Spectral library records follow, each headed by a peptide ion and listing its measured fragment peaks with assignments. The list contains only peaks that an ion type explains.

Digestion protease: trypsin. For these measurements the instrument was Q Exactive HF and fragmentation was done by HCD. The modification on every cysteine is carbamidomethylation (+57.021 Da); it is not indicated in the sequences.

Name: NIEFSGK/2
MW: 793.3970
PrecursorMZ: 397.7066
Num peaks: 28
60.045 17 S immonium
84.045 18 E-H2O immonium
84.082 273 K-NH3 immonium
86.097 699 L/I immonium
87.056 175 a1
101.108 22 K immonium
102.056 94 E immonium
120.082 78 F immonium
129.103 315 y1-H2O
130.087 114 y1-NH3
147.113 180 y1
186.125 113 y2-H2O
187.109 25 y2-NH3
200.140 999 a2
204.135 339 y2
211.109 83 b2-NH3
215.139 14 int(IE-CO)
228.135 65 b2
243.136 38 int(IE)
249.123 81 int(EF-CO)
259.108 17 int(EF-H2O)
273.156 46 y3-H2O
277.119 13 int(EF)
291.168 477 y3
420.225 16 y4-H2O
438.236 220 y4
549.270 129 y5-H2O
567.279 149 y5
How sure: secure

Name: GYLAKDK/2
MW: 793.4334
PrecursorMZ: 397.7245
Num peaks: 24
84.082 127 K-NH3 immonium
86.097 470 L/I immonium
129.103 384 y1-H2O
130.087 49 y1-NH3
136.076 613 Y immonium
147.113 64 y1
157.134 20 int(LA-CO)
185.129 18 int(LA)
193.098 999 a2
200.140 85 int(AK)
221.093 178 b2
244.130 61 y2-H2O
262.140 227 y2
287.682 61 y5++
313.224 17 int(LAK)
315.167 58 int(AKD)
334.175 30 b3
369.214 25 y6++
372.226 35 y3-H2O
390.235 112 y3
428.252 74 int(LAKD)
443.259 16 y4-H2O
461.273 211 y4
574.357 133 y5
How sure: secure